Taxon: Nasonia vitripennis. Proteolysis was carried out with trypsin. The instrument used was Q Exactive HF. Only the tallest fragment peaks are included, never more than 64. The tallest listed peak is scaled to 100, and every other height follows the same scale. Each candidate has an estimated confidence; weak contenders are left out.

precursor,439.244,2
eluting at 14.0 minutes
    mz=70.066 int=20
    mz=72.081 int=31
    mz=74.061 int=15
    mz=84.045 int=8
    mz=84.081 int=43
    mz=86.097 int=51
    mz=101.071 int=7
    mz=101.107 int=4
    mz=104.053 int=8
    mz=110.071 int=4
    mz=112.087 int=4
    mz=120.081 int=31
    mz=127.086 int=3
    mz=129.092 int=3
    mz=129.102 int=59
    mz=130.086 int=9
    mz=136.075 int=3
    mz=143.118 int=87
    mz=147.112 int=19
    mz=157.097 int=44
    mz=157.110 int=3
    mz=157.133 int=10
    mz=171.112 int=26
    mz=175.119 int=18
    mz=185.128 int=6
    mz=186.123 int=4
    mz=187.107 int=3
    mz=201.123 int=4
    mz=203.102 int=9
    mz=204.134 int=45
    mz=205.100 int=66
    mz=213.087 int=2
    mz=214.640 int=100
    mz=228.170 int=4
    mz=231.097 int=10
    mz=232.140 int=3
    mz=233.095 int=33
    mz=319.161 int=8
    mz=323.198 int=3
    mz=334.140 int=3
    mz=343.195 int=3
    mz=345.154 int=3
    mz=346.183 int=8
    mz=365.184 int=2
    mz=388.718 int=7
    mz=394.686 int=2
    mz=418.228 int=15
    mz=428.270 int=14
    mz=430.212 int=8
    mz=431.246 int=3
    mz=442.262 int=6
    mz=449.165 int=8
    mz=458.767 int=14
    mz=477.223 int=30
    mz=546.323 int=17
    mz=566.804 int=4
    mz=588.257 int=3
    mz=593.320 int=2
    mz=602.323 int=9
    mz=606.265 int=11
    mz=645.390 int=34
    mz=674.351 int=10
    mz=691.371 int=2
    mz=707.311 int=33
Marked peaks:
y1 147.112
y2 204.134
y3 319.161
y4 418.228
y5 546.323
y6 645.390
y6++ 323.198
y7++ 388.718
b2 233.095
b6 674.351
y1-H2O 129.102
y1-NH3 130.086
y2-H2O 186.123
y2-NH3 187.107
a1 74.061
a2 205.100
KVD internal 343.195
VKVD internal 442.262
immonium V 72.081
immonium K-NH3 84.081
immonium K 101.107
immonium M 104.053
Proposed sequence: TMVKVDGK
ID confidence: firm, 99%
Formula: C37H68N10O12S | Calculated mass: 876.4739 Da | Source protein: Large ribosomal subunit protein eL24 (100118205, A0A7M7IWY5) | Species: Nasonia vitripennis | Observed mass: 876.473 Da
Probable second peptide in the scan: AVTEMNGR (2+), giving b2 171.112, y1 175.119, y2 232.140, y3 346.183, y4 477.223, y5 606.265, y6 707.311